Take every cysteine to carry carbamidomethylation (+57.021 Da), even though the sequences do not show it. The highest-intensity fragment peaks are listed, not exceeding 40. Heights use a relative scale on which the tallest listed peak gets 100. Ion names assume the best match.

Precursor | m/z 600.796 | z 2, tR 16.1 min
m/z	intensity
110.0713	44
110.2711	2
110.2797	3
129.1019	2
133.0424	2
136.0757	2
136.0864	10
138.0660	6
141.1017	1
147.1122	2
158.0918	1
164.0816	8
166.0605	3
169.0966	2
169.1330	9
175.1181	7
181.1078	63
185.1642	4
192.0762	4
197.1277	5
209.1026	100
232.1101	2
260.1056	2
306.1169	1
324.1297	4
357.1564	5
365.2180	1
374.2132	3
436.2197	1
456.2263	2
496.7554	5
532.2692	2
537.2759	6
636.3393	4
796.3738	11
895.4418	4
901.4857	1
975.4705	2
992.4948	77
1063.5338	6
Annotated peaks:
175.1181  y1 +R
374.2132  y4 +GAA
537.2759  y5 +Y
636.3393  y6 +V
796.3738  y7 +C
895.4418  y8 +V
992.4948  y9 +P
496.7554  y9^2
1063.5338  y10 +A
532.2692  y10^2
209.1026  b2 +HA
158.0918  y1-17
975.4705  y9-17
181.1078  a2
141.1017  internal AP-28
169.0966  internal AP
169.1330  internal PV-28
197.1277  internal PV
232.1101  internal VC-28
260.1056  internal VC
357.1564  internal PVC
456.2263  internal PVCV
110.0713  H immonium
133.0424  C(cam) immonium
136.0757  Y immonium
Sequences that fit:
1. HAPVCVYGAAR - 90%
Modified residues: only the fixed ones | Molecular formula: C52H81N17O14S | Share of listed intensity explained: 87% | Taxon: Salmo salar | Residues whose order the peaks leave open: G8-A10

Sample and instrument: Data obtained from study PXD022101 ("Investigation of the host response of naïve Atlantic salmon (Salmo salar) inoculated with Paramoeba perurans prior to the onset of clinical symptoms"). Species of origin: Salmo salar. Sample conditions: material: blood serum. Enzyme used for proteolysis: trypsin. Instrument used: Q Exactive. Fragmentation used: HCD.